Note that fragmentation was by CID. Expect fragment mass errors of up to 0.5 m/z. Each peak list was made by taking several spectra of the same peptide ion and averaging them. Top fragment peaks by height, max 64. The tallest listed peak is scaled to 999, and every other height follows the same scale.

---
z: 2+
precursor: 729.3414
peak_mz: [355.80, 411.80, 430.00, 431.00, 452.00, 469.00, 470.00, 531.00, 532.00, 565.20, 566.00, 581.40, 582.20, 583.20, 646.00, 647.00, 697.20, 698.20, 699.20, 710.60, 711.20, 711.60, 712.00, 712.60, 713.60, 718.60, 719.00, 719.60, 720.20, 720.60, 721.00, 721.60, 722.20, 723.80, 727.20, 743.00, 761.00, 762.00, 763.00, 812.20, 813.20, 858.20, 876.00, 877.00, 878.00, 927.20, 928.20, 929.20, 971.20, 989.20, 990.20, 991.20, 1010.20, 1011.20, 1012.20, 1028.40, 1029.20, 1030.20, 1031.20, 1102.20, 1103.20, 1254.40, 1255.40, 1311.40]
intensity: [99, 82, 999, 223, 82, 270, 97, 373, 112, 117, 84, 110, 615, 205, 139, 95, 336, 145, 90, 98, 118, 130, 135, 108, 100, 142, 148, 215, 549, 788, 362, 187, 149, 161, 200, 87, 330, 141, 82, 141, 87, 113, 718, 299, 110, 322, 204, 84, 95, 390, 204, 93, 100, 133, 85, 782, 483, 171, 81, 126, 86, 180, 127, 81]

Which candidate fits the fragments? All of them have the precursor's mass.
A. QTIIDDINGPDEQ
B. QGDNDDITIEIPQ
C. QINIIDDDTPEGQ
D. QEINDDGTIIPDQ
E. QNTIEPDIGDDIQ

Answer C: QINIIDDDTPEGQ. Ion matches (b and y): 1 for A, 3 for B, 16 for C, 3 for D and 1 for E.

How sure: 99%
Fragment matches: y4 = 430.00; y4+i = 431.00; b4-NH3 = 452.00; b4 = 469.00; b4+i = 470.00; y5 = 531.00; y5+i = 532.00; b5-NH3 = 565.20; b5 = 582.20; b5+i = 583.20; y6 = 646.00; b6 = 697.20; b6+i = 698.20; prec-H2O^2 = 720.60; y7 = 761.00; y7+i = 762.00; b7 = 812.20; b7+i = 813.20; y8 = 876.00; y8+i = 877.00; b8 = 927.20; b8+i = 928.20; y9-H2O = 971.20; y9 = 989.20; y9+i = 990.20; b9-H2O = 1010.20; b9-NH3 = 1011.20; b9-NH3+i = 1012.20; b9 = 1028.40; y10 = 1102.20; y10+i = 1103.20; b11 = 1254.40; b11+i = 1255.40; b12 = 1311.40